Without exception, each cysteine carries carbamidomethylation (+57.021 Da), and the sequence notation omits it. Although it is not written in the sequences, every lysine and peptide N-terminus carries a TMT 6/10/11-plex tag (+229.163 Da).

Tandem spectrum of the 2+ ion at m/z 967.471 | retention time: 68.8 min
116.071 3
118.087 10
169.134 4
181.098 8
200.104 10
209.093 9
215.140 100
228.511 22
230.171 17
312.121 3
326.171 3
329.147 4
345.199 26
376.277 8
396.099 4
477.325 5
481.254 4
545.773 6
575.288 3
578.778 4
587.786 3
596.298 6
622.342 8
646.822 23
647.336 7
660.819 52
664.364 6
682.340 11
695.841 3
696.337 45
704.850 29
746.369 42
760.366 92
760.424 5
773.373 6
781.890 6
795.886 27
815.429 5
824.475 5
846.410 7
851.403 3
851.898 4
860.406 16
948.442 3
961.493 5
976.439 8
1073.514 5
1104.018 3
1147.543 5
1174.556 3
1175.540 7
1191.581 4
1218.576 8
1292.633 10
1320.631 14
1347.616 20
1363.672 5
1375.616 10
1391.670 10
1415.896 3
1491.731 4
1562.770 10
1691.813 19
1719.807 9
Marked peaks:
  215.140 y2+
  760.366 b11++
  660.819 b9++
  696.337 b10++
  795.886 b12++
  345.199 b1+
  1691.813 a13+
  230.171 tag ion
  860.406 b13++
  1320.631 b9+
  1391.670 b10+
  118.087 y1+
  1292.633 a9+
  200.104 AQ internal
  1719.807 b13+
  647.336 b3-NH3+
  596.298 b8++
  664.364 b3+
  545.773 b7++
  1363.672 a10+
  815.429 b5-NH3+
  1073.514 b7-NH3+
  961.493 b6+
  1191.581 b8+
  851.898 b13-NH3++
  329.147 EAQ internal
  1174.556 b8-NH3+
  587.786 b8-NH3++
  326.171 y3-H2O+
  851.403 b13-H2O++
Best candidate: DYRPAEETEAQAEPV, almost certain, 99%
PTMs: only the fixed ones
Formula: C80[13C]4H129N20[15N]O31
Intensity explained: 63%
Backbone bonds with an ion: 11 of 14
Termini: one end was not made by the enzyme
Order taken from the database: Y2-R3, P4-E6

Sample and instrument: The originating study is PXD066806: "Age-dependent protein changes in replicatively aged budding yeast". Sample species: Saccharomyces cerevisiae. Recorded for this sample: strain: BY4743 (diploid); material: isolated nuclei. Digested with trypsin. The measurements were made on Q Exactive.